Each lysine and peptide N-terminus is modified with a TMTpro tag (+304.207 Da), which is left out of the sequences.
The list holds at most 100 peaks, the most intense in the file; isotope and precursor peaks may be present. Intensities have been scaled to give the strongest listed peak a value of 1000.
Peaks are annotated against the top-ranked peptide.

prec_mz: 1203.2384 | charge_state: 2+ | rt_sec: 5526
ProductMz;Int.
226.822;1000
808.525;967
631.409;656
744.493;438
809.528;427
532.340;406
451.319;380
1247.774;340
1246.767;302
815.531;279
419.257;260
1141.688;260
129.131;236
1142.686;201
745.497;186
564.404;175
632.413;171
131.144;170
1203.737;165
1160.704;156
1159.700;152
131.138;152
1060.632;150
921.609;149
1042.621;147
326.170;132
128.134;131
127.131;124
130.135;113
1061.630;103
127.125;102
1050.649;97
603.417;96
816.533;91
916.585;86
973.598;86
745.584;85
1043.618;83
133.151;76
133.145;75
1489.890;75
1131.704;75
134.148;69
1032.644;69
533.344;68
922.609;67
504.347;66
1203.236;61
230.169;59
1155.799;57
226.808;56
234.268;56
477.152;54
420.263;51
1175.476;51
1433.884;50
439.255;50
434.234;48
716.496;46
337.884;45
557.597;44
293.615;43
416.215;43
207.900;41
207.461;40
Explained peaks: 451.319 -> y1, 564.404 -> y2, 808.525 -> y4, 921.609 -> y5, 1050.649 -> y6, 1246.767 -> y8, 1489.890 -> y11, 419.257 -> b1, 532.340 -> b2, 631.409 -> b3, 744.493 -> b4, 815.531 -> b5, 916.585 -> b6, 973.598 -> b7, 1060.632 -> b8, 1159.700 -> b9, 1032.644 -> y6-H2O, 1131.704 -> y7-H2O, 1042.621 -> b8-H2O, 1141.688 -> b9-H2O, 504.347 -> a2, 603.417 -> a3, 716.496 -> a4, 1203.236 -> precursor^2, 326.170 -> int(PVE), 439.255 -> int(PVEL), 127.125 -> reporter ion, 127.131 -> reporter ion, 128.134 -> reporter ion, 129.131 -> reporter ion, 130.135 -> reporter ion, 131.138 -> reporter ion, 131.144 -> reporter ion, 133.145 -> reporter ion, 133.151 -> reporter ion, 134.148 -> reporter ion, 420.263 -> b1 isotope, 533.344 -> b2 isotope, 632.413 -> b3 isotope, 745.497 -> b4 isotope, 809.528 -> y4 isotope, 816.533 -> b5 isotope, 922.609 -> y5 isotope, 1043.618 -> b8-H2O isotope, 1061.630 -> b8 isotope, 1142.686 -> b9-H2O isotope, 1160.704 -> b9 isotope, 1203.737 -> precursor^2 isotope, 1247.774 -> y8 isotope
Best hit: NIVIATGSVPVELPFLK, 0.99
PTMs: only the fixed ones; Elemental formula: C101[13C]14H191N21[15N]4O29; Error: +1.3 ppm; Share of listed intensity explained: 84%; From protein: Dihydrolipoyl dehydrogenase (lpdA, Q6MJP0); Protein positions: 141-157; Species: Bdellovibrio bacteriovorus; Stretches of unproven order: P10-V11, P14-F15

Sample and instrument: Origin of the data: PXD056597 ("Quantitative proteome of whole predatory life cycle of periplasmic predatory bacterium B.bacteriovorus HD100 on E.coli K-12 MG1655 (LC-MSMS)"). The sample was sourced from Bdellovibrio bacteriovorus HD100. Conditions of this sample: strain: HD100 and K-12 MG1655; material: cell pellet; genotype: wild type; medium: Ca/HEPES buffer. The proteins were cleaved with trypsin. Acquired on Orbitrap Fusion Lumos.